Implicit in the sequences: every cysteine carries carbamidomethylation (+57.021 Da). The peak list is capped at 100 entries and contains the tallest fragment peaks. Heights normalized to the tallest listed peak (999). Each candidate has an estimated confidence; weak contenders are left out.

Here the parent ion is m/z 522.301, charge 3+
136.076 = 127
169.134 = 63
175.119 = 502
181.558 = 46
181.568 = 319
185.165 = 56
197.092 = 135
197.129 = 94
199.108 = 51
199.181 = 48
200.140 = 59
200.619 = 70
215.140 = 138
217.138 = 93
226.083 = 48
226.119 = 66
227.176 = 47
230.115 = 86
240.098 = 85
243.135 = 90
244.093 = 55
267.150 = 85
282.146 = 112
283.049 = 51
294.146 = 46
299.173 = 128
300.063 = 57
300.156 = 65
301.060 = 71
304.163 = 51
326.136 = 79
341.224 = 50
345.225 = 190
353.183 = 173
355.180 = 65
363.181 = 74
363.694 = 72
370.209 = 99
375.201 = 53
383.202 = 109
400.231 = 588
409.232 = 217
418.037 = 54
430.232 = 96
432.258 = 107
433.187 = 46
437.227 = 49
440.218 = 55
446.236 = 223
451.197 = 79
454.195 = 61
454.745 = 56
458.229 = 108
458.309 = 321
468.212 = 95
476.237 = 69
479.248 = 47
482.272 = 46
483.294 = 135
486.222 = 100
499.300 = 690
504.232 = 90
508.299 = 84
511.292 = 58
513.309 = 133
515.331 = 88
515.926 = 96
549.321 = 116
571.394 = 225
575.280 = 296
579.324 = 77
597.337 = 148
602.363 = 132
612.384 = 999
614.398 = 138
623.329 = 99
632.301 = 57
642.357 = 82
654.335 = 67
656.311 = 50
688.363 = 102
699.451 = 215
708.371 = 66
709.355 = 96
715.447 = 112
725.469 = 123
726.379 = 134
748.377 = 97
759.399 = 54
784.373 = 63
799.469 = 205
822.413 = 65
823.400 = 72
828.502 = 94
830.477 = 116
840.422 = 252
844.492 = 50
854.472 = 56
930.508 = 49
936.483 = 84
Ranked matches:
1) [Acetyl]-QKAINENIIVPQR (medium, 70%)
2) QK[Acetyl]AINENIIVPQR (very low, 25%)
Organism: Saccharomyces cerevisiae | Precursor neutral mass: 1563.881 Da
Identified fragments for the first candidate:
175.119	y1
200.619	y3^2
282.146	b2-NH3
299.173	b2
353.183	b3-NH3
355.180	b6-NH3^2
363.694	b6^2
370.209	b3
383.202	y3-NH3
400.231	y3
482.272	y4-NH3
483.294	b4
499.300	y4
579.324	b5-H2O
597.337	b5
612.384	y5
708.371	b6-H2O
709.355	b6-NH3
725.469	y6
726.379	b6
822.413	b7-H2O
823.400	b7-NH3
840.422	b7
936.483	b8-NH3

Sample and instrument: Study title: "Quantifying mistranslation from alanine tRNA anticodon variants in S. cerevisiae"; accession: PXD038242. Species of origin: Saccharomyces cerevisiae. The sample: material: cells; medium: medium lacking leucine and uracil. The digestion used trypsin. Instrument: Orbitrap Eclipse, HCD.